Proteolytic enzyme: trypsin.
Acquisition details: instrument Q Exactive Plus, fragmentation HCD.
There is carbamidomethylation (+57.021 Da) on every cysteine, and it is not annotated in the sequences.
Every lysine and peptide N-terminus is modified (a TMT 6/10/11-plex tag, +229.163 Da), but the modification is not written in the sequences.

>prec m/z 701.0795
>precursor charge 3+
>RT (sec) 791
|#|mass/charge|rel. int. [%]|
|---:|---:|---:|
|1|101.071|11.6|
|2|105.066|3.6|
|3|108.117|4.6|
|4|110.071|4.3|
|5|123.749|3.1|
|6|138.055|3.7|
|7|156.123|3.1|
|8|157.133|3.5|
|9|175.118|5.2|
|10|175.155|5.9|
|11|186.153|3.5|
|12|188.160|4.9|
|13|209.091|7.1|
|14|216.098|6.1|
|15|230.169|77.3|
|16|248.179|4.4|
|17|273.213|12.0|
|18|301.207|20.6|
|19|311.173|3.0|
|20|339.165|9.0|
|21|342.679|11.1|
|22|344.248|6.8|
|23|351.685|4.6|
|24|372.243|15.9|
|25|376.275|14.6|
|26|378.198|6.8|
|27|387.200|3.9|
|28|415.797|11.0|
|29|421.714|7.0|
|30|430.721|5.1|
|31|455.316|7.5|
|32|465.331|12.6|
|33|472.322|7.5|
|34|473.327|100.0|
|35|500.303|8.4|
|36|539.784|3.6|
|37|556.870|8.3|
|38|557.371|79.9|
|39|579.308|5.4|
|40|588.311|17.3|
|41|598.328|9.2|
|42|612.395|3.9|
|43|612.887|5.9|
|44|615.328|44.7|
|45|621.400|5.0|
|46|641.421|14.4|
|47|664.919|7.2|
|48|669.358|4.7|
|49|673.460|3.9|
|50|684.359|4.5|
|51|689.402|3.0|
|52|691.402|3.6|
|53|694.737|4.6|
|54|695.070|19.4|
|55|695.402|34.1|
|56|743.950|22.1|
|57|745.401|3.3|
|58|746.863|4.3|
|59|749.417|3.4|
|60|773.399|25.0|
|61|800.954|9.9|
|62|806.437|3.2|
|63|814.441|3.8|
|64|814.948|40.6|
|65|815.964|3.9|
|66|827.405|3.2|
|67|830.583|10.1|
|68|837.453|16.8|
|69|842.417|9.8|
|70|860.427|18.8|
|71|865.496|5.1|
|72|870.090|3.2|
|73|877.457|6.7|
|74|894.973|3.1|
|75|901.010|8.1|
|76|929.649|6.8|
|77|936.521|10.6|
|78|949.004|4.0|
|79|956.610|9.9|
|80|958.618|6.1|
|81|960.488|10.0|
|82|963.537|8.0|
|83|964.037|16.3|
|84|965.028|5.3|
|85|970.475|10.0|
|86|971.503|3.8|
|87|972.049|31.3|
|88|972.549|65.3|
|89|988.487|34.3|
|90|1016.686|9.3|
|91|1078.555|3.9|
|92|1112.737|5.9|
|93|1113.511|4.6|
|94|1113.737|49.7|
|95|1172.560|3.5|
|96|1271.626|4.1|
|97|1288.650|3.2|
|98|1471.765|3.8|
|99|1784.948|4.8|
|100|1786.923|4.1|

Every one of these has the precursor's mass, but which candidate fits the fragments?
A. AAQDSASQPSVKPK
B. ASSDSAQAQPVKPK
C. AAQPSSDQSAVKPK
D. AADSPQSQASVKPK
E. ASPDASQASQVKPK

Answer: A

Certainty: very high
Ions assigned: Imm-Q = 101.071 | internal SQ = 216.098 | cleaved tag = 230.169 | a1 = 273.213 | b1 = 301.207 | a2 = 344.248 | b2 = 372.243 | y1 = 376.275 | y3(2+) = 415.797 | y2-H2O = 455.316 | y4(2+) = 465.331 | y2 = 473.327 | b3 = 500.303 | y6(2+) = 557.371 | y7-H2O(2+) = 612.395 | y7-NH3(2+) = 612.887 | b4 = 615.328 | y7(2+) = 621.400 | y8(2+) = 664.919 | parent-H2O(3+) = 695.070 | parent-NH3(3+) = 695.402 | y10(2+) = 743.950 | a6 = 745.401 | b6 = 773.399 | b12-NH3(2+) = 806.437 | b12(2+) = 814.948 | y3 = 830.583 | b7-H2O = 842.417 | b7 = 860.427 | y12(2+) = 865.496 | y13(2+) = 901.010 | y4 = 929.649 | a8 = 960.488 | b8-H2O = 970.475 | b8 = 988.487 | y5 = 1016.686 | y6 = 1113.737 | b10 = 1172.560 | b11 = 1271.626